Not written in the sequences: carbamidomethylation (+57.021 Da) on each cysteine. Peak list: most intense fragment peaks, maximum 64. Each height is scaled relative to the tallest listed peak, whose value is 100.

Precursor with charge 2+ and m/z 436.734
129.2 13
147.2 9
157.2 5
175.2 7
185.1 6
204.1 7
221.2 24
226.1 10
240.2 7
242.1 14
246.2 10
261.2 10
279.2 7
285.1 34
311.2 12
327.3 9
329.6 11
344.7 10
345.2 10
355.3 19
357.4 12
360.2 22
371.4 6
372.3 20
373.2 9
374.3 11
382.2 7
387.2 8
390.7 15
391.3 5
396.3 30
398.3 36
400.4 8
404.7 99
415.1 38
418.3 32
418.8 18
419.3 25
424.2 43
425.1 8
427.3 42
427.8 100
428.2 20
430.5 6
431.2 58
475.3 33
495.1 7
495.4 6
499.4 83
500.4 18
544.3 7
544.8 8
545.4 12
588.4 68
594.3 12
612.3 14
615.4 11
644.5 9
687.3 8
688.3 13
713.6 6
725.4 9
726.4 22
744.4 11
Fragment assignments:
- 427.8: precursor-H2O(2+)
- 499.4: b4
- 588.4: y5
- 398.3: b3
- 285.1: b2
- 475.3: y4
- 726.4: b6
- 500.4: b4 iso1
- 612.3: b5
- 129.2: y1-H2O
- 594.3: b5-H2O
- 374.3: y3
- 261.2: y2
- 725.4: y6
- 147.2: y1
Potential peptides:
1. M[+15.9949]HITLNK (confident, 99%)
PTMs: oxidation on M1 | Theoretical neutral mass: 871.4586 Da | Backbone bonds with an ion: 6 of 6 | Observed mass: 871.453 Da

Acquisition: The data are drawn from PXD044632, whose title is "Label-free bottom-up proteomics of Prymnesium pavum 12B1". The sample material stems from Prymnesium parvum. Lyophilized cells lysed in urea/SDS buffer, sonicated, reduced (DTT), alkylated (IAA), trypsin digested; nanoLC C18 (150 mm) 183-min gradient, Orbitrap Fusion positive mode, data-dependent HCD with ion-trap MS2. The proteins had been digested by trypsin. Measured on Orbitrap Fusion (CID). MS2 resolution: low (0.5 m/z tolerance).